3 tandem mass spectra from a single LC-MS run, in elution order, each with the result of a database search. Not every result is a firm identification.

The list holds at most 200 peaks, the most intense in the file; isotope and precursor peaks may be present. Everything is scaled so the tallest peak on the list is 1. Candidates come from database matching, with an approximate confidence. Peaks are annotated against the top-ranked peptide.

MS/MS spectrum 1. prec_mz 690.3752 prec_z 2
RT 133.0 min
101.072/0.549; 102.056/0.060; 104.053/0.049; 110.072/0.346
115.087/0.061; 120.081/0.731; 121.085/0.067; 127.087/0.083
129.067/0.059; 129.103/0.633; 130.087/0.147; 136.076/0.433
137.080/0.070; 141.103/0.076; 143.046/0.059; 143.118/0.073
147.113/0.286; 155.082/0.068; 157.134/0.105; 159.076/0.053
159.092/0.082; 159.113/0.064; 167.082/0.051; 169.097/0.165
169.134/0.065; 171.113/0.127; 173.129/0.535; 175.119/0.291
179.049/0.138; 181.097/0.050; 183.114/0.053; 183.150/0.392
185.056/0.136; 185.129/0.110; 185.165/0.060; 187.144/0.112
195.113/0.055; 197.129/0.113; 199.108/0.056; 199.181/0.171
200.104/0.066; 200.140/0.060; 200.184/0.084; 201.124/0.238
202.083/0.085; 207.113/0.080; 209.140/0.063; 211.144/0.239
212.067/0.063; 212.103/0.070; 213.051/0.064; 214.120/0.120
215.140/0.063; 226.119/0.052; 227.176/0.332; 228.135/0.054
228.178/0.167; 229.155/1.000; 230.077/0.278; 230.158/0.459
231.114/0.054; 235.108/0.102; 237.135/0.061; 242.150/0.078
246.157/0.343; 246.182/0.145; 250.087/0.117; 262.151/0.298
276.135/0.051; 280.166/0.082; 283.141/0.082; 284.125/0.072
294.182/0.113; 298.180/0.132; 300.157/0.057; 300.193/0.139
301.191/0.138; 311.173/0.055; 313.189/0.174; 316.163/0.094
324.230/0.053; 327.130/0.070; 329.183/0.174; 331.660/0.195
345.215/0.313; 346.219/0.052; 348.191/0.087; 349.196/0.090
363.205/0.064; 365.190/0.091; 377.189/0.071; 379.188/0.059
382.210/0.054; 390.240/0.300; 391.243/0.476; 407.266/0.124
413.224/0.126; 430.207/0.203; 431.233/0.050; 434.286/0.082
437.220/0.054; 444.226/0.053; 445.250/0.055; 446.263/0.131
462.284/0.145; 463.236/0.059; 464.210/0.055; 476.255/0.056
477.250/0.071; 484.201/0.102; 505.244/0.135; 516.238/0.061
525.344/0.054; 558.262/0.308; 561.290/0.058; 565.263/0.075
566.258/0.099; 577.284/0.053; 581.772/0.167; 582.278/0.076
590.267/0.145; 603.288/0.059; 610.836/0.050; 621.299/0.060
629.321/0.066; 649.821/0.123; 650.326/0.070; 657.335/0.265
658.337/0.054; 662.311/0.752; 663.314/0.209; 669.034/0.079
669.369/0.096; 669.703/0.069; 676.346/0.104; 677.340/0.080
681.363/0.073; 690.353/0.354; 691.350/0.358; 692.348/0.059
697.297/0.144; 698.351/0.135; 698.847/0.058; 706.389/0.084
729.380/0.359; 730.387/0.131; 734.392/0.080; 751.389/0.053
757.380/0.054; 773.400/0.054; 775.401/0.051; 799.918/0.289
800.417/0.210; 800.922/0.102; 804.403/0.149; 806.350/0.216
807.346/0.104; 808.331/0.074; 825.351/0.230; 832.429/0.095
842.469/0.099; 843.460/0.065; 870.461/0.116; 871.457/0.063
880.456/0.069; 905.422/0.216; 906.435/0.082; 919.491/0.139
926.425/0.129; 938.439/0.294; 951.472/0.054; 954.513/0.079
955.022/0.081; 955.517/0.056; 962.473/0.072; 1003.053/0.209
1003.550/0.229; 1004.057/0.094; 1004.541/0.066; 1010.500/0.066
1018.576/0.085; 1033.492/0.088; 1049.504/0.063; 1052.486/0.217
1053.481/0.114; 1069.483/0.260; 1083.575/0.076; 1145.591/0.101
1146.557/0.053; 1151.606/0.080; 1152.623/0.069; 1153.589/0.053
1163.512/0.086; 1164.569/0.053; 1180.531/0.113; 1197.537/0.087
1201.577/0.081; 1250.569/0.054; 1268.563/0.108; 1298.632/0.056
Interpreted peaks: no ion series assigned
Putative peptide: no confident match
Measured neutral mass: 1378.736 Da

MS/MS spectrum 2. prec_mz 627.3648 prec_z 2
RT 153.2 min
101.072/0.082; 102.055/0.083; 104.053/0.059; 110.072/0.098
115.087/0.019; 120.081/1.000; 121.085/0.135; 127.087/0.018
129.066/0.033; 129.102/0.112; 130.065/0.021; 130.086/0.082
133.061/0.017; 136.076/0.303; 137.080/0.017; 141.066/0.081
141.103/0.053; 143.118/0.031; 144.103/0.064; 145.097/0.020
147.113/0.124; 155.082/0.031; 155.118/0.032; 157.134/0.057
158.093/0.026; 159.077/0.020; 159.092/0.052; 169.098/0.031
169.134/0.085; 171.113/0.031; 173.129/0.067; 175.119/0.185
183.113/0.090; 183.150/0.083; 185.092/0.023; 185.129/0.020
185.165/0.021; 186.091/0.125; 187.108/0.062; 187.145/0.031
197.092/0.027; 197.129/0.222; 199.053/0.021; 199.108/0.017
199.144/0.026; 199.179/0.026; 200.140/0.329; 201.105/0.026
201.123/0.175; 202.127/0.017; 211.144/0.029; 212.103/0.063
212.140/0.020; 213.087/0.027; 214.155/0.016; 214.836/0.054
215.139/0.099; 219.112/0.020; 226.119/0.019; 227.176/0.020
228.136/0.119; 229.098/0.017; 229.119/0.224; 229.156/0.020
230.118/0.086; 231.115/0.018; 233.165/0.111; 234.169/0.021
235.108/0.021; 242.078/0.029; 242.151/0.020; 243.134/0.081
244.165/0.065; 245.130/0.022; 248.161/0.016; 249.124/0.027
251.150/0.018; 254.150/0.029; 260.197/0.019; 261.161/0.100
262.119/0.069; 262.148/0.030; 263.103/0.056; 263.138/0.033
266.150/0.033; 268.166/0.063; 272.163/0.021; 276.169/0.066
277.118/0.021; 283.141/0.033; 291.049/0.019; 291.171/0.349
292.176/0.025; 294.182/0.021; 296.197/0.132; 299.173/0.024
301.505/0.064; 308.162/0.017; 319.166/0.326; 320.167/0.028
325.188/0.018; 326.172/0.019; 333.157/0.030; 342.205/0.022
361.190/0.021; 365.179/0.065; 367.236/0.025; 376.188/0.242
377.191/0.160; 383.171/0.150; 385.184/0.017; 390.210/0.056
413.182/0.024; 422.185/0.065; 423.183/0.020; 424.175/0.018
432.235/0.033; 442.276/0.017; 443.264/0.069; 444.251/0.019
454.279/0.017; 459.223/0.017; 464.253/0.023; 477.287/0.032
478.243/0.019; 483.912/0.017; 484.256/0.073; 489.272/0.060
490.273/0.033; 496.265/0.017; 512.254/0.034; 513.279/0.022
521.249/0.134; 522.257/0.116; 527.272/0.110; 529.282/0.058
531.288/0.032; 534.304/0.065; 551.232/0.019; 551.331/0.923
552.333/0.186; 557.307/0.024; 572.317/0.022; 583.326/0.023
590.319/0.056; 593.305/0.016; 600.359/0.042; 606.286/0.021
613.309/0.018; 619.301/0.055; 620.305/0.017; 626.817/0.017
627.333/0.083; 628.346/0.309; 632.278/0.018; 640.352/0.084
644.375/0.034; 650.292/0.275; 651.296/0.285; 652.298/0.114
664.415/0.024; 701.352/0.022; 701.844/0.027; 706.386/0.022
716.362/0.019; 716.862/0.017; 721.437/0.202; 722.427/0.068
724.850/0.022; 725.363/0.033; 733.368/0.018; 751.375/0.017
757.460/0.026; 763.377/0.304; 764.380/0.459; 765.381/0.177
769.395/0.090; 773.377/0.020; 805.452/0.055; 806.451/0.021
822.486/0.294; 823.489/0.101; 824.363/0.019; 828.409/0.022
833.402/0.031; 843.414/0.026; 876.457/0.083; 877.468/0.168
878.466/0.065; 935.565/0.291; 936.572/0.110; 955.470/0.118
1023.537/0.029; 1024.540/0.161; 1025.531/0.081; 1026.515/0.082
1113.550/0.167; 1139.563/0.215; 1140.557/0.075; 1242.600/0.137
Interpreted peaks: no ion series assigned
Putative peptide: none found
Measured neutral mass: 1252.715 Da
Several fragments fit a peptide of similar m/z: IDFLLEVC[+57.0215]SR [z=2] - 175.12 [y1] | 229.12 [b2] | 262.15 [y2] | 376.19 [b3] | 422.19 [y3] | 489.27 [b4] | 521.25 [y4] | 650.29 [y5] | 763.38 [y6] | 876.46 [y7]

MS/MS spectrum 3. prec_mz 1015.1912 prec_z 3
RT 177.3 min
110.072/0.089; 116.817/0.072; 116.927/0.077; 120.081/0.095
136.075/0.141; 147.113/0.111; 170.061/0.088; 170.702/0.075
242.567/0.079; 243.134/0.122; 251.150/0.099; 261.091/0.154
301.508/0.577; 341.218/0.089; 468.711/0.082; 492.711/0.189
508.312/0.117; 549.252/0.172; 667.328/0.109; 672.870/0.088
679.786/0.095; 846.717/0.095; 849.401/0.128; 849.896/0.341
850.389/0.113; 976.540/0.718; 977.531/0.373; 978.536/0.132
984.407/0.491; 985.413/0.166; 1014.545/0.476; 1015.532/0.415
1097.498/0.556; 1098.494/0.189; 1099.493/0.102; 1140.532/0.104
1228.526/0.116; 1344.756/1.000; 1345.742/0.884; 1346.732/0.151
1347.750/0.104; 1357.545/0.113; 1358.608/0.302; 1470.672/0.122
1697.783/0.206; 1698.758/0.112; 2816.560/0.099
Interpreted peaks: no ion series assigned
Putative peptide: none found
Measured neutral mass: 3042.552 Da

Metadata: The sample: organism: Gallus gallus; fraction: high-pH fraction 7. The digestion used trypsin. The instrument in this experiment was Q Exactive; ions were fragmented by HCD.